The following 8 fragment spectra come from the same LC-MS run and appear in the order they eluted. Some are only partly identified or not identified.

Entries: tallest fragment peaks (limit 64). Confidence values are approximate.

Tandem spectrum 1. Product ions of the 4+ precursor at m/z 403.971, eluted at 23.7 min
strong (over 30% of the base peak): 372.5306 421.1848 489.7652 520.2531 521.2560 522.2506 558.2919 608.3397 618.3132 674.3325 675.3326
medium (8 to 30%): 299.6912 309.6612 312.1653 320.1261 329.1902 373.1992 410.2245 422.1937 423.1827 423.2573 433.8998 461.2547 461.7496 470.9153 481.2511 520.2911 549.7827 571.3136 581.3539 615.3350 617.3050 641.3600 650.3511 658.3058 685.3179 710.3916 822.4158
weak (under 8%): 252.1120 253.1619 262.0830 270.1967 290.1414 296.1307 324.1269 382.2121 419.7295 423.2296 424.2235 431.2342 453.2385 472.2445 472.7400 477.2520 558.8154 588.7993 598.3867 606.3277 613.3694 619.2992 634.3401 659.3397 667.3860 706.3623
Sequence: AIEALHGH[+57.0215]ELRPGR - toss-up or AIEALH[+57.0215]GHELRPGR - long shot
Localization is not certain.
Peak annotations for the leading candidate:
299.6912: y5^2+
312.1653: y3-NH3
329.1902: y3
372.5306: y9^3+
410.2245: y10^3+
433.8998: y11^3+
461.2547: y7^2+
481.2511: y8-NH3^2+
489.7652: y8^2+
549.7827: y9-NH3^2+
558.2919: y9^2+
581.3539: y5-NH3
606.3277: y10-NH3^2+
650.3511: y11^2+
706.3623: y12-NH3^2+
710.3916: y6-NH3

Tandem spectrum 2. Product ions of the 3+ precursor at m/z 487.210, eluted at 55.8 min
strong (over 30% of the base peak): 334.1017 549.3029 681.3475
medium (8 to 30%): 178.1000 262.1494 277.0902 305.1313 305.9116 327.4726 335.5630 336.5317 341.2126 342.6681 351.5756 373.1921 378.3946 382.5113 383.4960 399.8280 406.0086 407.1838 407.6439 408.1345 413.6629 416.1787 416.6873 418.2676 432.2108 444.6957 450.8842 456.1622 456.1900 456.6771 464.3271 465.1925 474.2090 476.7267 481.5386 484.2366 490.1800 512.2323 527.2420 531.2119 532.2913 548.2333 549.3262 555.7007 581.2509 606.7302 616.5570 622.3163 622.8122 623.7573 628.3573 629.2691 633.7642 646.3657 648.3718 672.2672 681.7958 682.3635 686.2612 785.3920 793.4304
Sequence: VNNADDFPNLFR, carrying a calcium ion in place of two protons (+37.947 Da) at an undetermined site - toss-up
Peak annotations:
416.1787: y10^3+
481.5386: prec-NH3^3+
531.2119: y8^2+
532.2913: y4-NH3
623.7573: y10^2+
646.3657: y5
672.2672: y11-NH3^2+
793.4304: y6

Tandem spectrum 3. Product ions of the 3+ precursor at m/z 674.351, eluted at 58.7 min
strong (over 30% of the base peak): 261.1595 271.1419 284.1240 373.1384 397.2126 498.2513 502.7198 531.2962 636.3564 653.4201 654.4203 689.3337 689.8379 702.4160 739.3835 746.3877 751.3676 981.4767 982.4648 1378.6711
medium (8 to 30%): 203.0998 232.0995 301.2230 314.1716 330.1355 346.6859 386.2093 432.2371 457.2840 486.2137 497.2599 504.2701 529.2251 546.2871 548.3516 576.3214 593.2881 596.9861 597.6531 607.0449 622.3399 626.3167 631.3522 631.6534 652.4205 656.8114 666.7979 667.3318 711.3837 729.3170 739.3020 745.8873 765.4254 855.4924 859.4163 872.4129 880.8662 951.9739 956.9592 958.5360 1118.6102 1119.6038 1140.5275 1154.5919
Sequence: LFVGNLPADITEDE[+57.0215]FKR - long shot or LFVGNLPADITEDEFK[+57.0215]R - long shot
Localization is not certain.
Peak annotations for the leading candidate:
261.1595: b2
531.2962: b5
636.3564: y4
689.3337: y11^2+
689.8379: y11^2+ iso1
745.8873: y12^2+
746.3877: y12^2+ iso1
751.3676: y5
981.4767: y7

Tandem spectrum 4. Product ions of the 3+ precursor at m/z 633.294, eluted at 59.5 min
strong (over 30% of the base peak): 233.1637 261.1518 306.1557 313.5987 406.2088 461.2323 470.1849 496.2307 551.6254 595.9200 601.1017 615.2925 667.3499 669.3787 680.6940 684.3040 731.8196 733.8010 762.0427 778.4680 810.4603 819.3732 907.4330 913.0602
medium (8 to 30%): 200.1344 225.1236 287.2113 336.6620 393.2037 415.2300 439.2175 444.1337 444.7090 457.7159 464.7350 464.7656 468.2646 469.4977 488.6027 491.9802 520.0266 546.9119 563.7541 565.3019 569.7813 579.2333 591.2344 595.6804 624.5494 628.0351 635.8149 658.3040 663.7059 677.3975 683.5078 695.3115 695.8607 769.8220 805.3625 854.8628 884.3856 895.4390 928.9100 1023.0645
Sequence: LFVGNLPPDITEEEMR plus a calcium ion in place of two protons (+37.947 Da), site not determined - toss-up
Peak annotations:
233.1637: a2
579.2333: y9^2+
684.3040: y11^2+
819.3732: y14^2+
884.3856: y15-NH3^2+
907.4330: y7

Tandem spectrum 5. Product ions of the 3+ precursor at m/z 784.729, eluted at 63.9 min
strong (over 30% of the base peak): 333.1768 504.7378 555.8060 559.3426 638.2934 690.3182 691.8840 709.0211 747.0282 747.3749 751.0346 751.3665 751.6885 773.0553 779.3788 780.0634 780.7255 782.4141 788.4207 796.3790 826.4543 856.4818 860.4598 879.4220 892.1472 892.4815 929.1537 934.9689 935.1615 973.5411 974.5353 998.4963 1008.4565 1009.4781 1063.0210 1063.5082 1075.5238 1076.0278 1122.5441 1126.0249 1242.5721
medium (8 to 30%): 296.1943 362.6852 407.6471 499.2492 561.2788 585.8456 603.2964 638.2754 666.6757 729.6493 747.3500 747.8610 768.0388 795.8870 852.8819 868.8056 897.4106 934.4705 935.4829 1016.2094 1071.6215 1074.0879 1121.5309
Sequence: LNEQYEH[+57.0215]ASIHLWDLLEGK - likely
Peak annotations:
333.1768: y3
555.8060: y9^2+
559.3426: y5
690.3182: b11^2+
709.0211: y17^3+
747.0282: y18^3+
788.4207: y13^2+
860.4598: y7
897.4106: b14^2+
934.4705: y15^2+
934.9689: y15^2+ iso1
973.5411: y8
998.4963: y16^2+
1063.0210: y17^2+
1242.5721: b10

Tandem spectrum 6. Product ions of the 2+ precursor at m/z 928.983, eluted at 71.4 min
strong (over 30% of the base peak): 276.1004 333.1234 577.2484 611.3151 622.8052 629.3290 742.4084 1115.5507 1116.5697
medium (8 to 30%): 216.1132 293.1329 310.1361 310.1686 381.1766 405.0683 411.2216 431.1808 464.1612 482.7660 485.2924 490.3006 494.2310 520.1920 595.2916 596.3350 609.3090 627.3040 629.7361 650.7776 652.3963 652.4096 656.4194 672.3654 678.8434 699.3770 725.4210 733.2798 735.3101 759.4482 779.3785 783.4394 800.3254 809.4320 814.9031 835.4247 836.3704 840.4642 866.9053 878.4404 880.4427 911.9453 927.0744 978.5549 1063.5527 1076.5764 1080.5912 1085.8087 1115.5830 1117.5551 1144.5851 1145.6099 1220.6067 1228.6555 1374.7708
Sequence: NVTASGVIPQISLIMGPC[+57.0215] - very likely
Theoretical neutral mass: 1855.9536 Da | Matched intensity: 31% | Bond coverage: 7 of 17 | Stretches of unproven order: N1-V7, P9-I11, S12-L13, P17-C18
Peak annotations:
276.1004: y2
333.1234: y3
464.1612: y4
577.2484: y5
611.3151: b7-H2O
629.3290: b7
742.4084: b8
1080.5912: b11
1115.5507: y10
1228.6555: y11

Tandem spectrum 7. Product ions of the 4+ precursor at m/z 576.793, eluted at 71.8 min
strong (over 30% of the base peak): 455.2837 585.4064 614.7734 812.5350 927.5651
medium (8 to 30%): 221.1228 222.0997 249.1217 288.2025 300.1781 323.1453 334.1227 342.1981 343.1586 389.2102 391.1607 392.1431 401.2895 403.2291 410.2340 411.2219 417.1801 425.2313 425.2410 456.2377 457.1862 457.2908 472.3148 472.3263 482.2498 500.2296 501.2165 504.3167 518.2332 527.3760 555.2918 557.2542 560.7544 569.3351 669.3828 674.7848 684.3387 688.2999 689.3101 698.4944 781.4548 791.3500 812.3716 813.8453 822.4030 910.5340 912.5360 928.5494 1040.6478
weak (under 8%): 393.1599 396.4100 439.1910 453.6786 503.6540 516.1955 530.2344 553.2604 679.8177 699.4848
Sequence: LLLDLITFFDEYHSGHIDR - very likely
Theoretical neutral mass: 2303.1586 Da | Matched intensity: 16% | Bond coverage: 6 of 18 | Stretches of unproven order: L1-D4, L5-F8, E11-H13, S14-H16, I17-R19
Peak annotations:
403.2291: y3
455.2837: b4
557.2542: y9^2+
614.7734: y10^2+
684.3387: y6
688.2999: y11^2+

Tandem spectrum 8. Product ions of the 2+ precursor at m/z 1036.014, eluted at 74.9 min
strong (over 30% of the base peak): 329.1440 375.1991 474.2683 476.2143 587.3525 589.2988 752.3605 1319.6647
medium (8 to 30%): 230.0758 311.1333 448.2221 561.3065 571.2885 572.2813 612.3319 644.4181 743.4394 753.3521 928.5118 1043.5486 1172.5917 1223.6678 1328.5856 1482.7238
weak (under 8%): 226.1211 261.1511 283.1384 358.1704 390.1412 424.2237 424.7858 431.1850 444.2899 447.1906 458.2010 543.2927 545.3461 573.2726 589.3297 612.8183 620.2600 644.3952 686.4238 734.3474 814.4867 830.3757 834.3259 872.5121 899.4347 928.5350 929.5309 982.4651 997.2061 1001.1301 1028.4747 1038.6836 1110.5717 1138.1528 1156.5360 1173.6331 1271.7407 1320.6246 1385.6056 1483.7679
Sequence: [+57.0215]-DGVFLYFEDNAGVIVNNK - likely or D[+57.0215]GVFLYFEDNAGVIVNNK - long shot
Localization is not certain.
Peak annotations for the leading candidate:
230.0758: b2
261.1511: y2
311.1333: b3-H2O
329.1440: b3
358.1704: y3-NH3
375.1991: y3
424.2237: int(FLY)
448.2221: a4
458.2010: b4-H2O
474.2683: y4
476.2143: b4
561.3065: a5
571.2885: b5-H2O
587.3525: y5
589.2988: b5
686.4238: y6
734.3474: b6-H2O
743.4394: y7
752.3605: b6
814.4867: y8
899.4347: b7
928.5118: y9
1028.4747: b8
1043.5486: y10
1172.5917: y11
1319.6647: y12
1328.5856: b11
1385.6056: b12
1482.7238: y13

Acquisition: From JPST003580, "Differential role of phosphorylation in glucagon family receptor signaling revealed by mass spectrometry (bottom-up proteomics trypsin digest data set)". Sampled organism(s): Homo sapiens. Sample details: strain: FreeStyle 293-F; material: cells; treatment: biotinylated GCGR antagonist; dose: 1 µM; time: 10 min. The digest was prepared with trypsin.